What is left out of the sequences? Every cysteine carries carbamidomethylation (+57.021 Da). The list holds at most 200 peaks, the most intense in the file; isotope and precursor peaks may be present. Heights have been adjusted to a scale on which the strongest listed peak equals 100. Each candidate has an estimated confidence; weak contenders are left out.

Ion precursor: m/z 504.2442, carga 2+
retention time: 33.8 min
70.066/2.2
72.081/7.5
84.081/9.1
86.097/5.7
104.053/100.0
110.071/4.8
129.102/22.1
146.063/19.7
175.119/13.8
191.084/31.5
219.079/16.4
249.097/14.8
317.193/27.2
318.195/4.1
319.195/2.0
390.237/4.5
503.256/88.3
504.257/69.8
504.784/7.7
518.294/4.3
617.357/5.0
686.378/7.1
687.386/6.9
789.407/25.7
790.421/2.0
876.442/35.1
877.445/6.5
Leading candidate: MSGDVQATAK - 0.99
Modifications: none; Matched intensity: 49%; Cleavages seen: 5 of 9; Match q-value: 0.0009; From protein: Methyl-accepting chemotaxis transducer (PP_0317, Q88R17); Residues: 350-359; Protein's organism: Pseudomonas putida; Measured neutral mass: 1006.474 Da; Order not shown by the fragments: G3-D4, A7-K10
Labelled peaks: Imm-V 72.081; Imm-K-NH3 84.081; Imm-M 104.053; y1-H2O 129.102; a2 191.084; b2 219.079; y4 390.237; y5 518.294; y6 617.357; y8 789.407; y9 876.442; y9+i 877.445

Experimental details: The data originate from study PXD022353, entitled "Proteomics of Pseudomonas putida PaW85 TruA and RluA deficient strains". The sample material stems from Pseudomonas putida KT2440. Recorded for this sample: strain: PaW85 (KT2440 isogenic); material: whole cells; genotype: wild type; medium: M9 glucose + casamino acids; time: mid-log phase. The digestion used trypsin. Instrument = LTQ Orbitrap XL.